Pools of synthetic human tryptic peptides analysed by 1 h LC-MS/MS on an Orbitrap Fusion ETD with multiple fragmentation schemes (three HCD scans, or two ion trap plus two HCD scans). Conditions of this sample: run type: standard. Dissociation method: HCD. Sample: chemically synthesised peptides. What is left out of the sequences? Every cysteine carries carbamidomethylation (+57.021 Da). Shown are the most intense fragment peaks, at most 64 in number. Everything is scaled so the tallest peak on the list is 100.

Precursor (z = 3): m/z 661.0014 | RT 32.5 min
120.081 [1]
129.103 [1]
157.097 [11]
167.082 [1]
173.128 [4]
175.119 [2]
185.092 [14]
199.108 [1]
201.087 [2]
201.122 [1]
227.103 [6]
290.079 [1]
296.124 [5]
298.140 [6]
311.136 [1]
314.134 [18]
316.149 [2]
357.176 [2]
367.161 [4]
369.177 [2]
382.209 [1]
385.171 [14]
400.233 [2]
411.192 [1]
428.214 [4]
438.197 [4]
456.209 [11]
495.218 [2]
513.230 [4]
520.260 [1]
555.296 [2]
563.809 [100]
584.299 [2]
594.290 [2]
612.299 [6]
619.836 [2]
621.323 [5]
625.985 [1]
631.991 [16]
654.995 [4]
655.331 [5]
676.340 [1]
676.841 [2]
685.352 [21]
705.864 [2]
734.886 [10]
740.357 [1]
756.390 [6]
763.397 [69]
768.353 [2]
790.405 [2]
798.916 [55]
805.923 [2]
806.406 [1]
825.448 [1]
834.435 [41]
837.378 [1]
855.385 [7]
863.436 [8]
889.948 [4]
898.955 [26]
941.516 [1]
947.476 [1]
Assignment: SPEAAGVQDPSLRWSPGAR
P(correct): 99%
Elemental formula: C85H133N27O28
Theoretical neutral mass: 1979.9813 Da
Backbone bonds with an ion: 11 of 18
Observed mass: 1979.982 Da
Residues whose order the peaks leave open: P10-S15, P16-A18
Peak identities: 563.809: y_10(2+); 763.397: y_14(2+); 798.916: y_15(2+); 834.435: y_16(2+); 898.955: y_17(2+); 685.352: y_12(2+); 314.134: b_3; 631.991: y_18(3+); 185.092: b_2; 385.171: b_4; 157.097: a_2; 456.209: b_5; 734.886: y_13(2+); 855.385: b_9; 227.103: internal PE; 612.299: b_7; 298.140: internal PEA; 296.124: b_3-H2O; 621.323: y_11(2+); 655.331: prec-NH3(3+); 889.948: y_17-H2O(2+); 513.230: b_6; 428.214: a_5; 438.197: b_5-H2O; 173.128: internal SL-CO; 654.995: prec-H2O(3+); 367.161: b_4-H2O; 357.176: a_4; 676.841: y_12-NH3(2+); 201.087: internal EA; 369.177: internal PEAA; 175.119: y_1; 495.218: b_6-H2O; 400.233: y_4; 555.296: y_10-NH3(2+); 790.405: y_15-NH3(2+); 594.290: b_7-H2O; 199.108: internal PE-CO; 201.122: internal SL; 837.378: b_9-H2O; 167.082: b_2-H2O; 740.357: b_8; 676.340: y_12-H2O(2+); 947.476: y_18(2+)